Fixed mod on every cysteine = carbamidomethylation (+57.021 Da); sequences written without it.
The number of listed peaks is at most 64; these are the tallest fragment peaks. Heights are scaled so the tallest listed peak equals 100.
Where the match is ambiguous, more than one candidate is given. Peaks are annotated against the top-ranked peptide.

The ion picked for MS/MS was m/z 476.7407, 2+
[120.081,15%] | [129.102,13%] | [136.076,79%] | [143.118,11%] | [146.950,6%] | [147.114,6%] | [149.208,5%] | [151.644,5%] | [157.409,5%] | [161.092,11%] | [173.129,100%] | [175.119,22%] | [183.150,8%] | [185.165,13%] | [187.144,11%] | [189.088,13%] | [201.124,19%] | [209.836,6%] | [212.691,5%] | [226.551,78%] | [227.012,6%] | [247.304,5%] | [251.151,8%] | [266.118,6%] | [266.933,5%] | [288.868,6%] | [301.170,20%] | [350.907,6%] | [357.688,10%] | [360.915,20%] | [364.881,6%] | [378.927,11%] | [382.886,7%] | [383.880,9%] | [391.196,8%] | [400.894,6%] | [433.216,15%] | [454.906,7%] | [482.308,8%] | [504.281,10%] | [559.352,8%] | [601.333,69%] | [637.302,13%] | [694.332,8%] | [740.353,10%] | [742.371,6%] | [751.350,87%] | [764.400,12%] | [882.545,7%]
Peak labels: 136.08 = immonium Y, 161.09 = a2, 175.12 = y1, 189.09 = b2, 301.17 = y5++, 391.20 = y3, 504.28 = y4, 601.33 = y5, 764.40 = y6
Candidate: TSYPLSER
How sure: firm, 99%
Formula: C41H65N11O15
Theoretical neutral mass: 951.4662 Da
Precursor error: +0.7 ppm
Intensity explained: 29%
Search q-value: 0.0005
Observed mass: 951.467 Da

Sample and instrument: The sample under study is from Fomitopsis pinicola. The peptides come from proteins digested with trypsin. The data come from Orbitrap Exploris 480.